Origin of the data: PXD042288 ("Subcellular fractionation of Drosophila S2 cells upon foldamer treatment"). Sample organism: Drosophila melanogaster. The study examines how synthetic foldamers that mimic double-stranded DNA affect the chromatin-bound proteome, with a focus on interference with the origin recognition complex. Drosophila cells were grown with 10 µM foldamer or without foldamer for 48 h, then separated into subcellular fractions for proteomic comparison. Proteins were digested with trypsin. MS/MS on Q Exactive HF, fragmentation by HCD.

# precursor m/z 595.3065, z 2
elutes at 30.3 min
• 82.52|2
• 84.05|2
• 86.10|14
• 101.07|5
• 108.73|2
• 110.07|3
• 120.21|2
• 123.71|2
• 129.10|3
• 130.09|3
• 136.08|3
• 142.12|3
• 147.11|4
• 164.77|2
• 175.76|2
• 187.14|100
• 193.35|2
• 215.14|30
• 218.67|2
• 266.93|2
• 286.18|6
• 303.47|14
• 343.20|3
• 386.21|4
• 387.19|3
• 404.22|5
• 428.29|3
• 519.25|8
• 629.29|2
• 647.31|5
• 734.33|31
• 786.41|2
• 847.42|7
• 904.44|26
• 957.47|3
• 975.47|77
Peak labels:
187.14,a(2)
975.47,y(9)
734.33,y(6)
215.14,b(2)
904.44,y(8)
86.10,immonium L/I
519.25,y(4)
847.42,y(7)
286.18,b(3)
101.07,immonium Q
404.22,y(3)
386.21,y(3)-H2O
147.11,y(1)
129.10,y(1)-H2O
130.09,y(1)-NH3
387.19,y(3)-NH3
343.20,b(4)
786.41,b(8)
629.29,y(5)-H2O
84.05,immonium E-H2O
Candidates, best first:
1. TIAGLSQDQEK [0.99]
PTMs: none
Formula: C49H84N14O20
Monoisotopic mass: 1188.5986 Da
Precursor error: -0.2 ppm
Share of listed intensity explained: 87%
Bond coverage: 7 of 10
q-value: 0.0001
Protein match: Zinc finger protein ZPR1 (Zpr1, Q9W379)
Residues: 145-155
Protein's organism: Drosophila melanogaster